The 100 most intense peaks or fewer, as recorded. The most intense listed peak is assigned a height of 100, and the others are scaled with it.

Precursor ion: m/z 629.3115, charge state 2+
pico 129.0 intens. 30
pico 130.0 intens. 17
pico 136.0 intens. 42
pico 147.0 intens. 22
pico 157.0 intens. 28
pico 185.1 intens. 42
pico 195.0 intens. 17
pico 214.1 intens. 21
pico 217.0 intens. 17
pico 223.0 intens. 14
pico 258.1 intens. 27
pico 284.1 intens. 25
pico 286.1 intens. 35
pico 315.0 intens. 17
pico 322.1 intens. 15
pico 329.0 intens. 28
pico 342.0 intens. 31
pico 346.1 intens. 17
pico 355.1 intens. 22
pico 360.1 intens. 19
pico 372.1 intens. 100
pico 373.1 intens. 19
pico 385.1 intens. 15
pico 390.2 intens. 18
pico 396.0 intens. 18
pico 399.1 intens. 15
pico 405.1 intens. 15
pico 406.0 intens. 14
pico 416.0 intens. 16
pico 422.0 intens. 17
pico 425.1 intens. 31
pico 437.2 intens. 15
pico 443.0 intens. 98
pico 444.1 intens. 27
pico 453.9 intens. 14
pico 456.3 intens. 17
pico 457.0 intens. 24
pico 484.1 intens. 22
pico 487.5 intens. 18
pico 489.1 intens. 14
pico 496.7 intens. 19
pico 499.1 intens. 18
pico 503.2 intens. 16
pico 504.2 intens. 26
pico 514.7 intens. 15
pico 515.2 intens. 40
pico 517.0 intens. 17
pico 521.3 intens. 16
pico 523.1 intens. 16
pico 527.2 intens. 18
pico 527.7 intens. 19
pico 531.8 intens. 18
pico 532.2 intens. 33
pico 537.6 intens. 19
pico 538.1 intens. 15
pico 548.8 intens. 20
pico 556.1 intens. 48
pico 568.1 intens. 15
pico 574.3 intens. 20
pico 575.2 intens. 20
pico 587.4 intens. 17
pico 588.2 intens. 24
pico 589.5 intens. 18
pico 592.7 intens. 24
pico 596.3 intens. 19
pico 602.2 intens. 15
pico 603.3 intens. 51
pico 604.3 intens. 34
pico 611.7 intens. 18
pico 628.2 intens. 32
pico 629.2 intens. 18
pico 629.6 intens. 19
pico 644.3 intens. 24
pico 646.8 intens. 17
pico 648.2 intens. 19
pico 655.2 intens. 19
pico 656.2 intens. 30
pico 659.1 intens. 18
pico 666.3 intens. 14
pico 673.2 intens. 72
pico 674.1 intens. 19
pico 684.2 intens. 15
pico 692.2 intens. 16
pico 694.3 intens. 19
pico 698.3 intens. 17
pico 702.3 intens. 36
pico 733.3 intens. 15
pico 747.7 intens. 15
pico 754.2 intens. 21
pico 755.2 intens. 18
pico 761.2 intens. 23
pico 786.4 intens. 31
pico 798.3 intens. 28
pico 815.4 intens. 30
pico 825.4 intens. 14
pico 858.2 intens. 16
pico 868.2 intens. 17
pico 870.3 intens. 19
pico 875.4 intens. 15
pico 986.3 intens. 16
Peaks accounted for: 147.0 (y1), 390.2 (y3), 532.2 (y5), 603.3 (y6), 702.3 (y7), 815.4 (y8), 372.1 (b3), 443.0 (b4), 556.1 (b5), 655.2 (b6), 129.0 (y1-H2O), 258.1 (y2-NH3), 223.0 (b2-H2O), 425.1 (b4-H2O), 538.1 (b5-H2O)
Shortlist:
- [Gln->pyro-Glu]-QEMALVAAADQK (0.99)
PTMs: cyclisation to pyroglutamate on the N-terminus; Calculated monoisotopic mass: 1256.6071 Da; Error: +1.1 ppm; Matched intensity: 24%; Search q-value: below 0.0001; From protein: (S)-8-amino-7-oxononanoate synthase BioU (bioU, Q111Q1); Location: 35-46; Species: Trichodesmium erythraeum; Precursor neutral mass: 1256.608 Da

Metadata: The sample was sourced from Trichodesmium erythraeum IMS101. Sample conditions: strain: IMS101. Proteolysis was carried out with trypsin. The instrument used was Orbitrap Fusion. Fragment tolerance: 0.5 m/z.